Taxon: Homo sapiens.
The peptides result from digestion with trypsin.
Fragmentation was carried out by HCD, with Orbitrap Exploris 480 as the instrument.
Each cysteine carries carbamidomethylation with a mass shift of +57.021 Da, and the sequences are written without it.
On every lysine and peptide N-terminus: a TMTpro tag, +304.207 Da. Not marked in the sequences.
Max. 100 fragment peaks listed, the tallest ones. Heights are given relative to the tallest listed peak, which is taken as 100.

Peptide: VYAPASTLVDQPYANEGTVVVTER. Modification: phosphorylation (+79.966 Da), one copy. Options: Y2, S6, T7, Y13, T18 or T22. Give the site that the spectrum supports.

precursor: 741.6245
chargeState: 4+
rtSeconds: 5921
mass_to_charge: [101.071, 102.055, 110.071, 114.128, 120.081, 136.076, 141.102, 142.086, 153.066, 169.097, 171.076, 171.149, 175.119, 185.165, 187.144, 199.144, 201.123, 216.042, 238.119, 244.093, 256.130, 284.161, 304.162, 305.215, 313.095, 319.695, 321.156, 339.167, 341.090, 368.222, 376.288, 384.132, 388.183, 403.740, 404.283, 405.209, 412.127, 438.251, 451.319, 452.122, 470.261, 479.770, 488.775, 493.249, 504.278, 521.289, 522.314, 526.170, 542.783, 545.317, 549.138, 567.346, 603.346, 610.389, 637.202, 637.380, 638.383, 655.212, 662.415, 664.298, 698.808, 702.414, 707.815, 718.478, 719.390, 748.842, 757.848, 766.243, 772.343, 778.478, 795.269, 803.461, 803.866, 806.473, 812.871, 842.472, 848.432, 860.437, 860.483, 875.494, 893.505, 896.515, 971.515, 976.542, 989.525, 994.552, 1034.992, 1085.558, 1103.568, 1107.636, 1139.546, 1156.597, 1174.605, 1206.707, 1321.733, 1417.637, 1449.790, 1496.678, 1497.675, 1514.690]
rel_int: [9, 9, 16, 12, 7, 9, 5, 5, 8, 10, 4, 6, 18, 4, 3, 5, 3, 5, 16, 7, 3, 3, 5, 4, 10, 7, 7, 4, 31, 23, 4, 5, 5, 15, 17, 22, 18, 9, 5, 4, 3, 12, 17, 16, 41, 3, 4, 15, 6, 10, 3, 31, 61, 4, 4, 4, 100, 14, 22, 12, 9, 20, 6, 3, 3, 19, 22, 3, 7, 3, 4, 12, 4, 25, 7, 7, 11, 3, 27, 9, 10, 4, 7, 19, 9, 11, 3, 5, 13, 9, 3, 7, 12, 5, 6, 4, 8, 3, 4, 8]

Assigned site Y13: VYAPASTLVDQPY[Phospho]ANEGTVVVTER. The site that agrees with y7 at 803.461, y8 at 860.483 and y10 at 1103.568 is Y13 and not T18. Ion(s) y13++ at 757.848, b7 at 994.552 and b8 at 1107.636: match for Y13, no match for T7. Placement on Y13 fits y13++ at 757.848, b6 at 893.505 and b7 at 994.552; placement on S6 does not.

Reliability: 99%
Annotated peaks: {"101.071": "Imm-Q", "102.055": "Imm-E", "136.076": "Imm-Y", "141.102": "internal AP-CO", "169.097": "internal AP", "171.149": "internal VV-CO", "175.119": "y1", "199.144": "internal VV", "201.123": "internal TV", "216.042": "Imm-Y(ph)", "238.119": "internal PAS-H2O", "244.093": "internal DQ", "256.130": "internal PAS", "304.162": "y2", "305.215": "tag ion", "313.095": "internal PY[Phospho]-CO", "341.090": "internal PY[Phospho]", "376.288": "a1", "388.183": "y3-NH3", "404.283": "b1", "405.209": "y3", "412.127": "internal PY[Phospho]A", "470.261": "internal PASTL", "504.278": "y4", "526.170": "internal PY[Phospho]AN", "567.346": "b2", "603.346": "y5", "610.389": "a3", "638.383": "b3", "655.212": "internal PY[Phospho]ANE", "702.414": "y6", "748.842": "y13-H2O++", "757.848": "y13++", "778.478": "a5", "803.461": "y7", "806.473": "b5", "812.871": "y14-H2O++", "842.472": "y8-H2O", "860.483": "y8", "875.494": "b6-H2O", "893.505": "b6", "971.515": "y9-H2O", "976.542": "b7-H2O", "989.525": "y9", "994.552": "b7", "1085.558": "y10-H2O", "1103.568": "y10", "1107.636": "b8", "1156.597": "y11-H2O", "1174.605": "y11", "1206.707": "b9", "1321.733": "b10", "1417.637": "y12", "1449.790": "b11", "1496.678": "y13-H2O", "1497.675": "y13-H2O isotope", "1514.690": "y13"}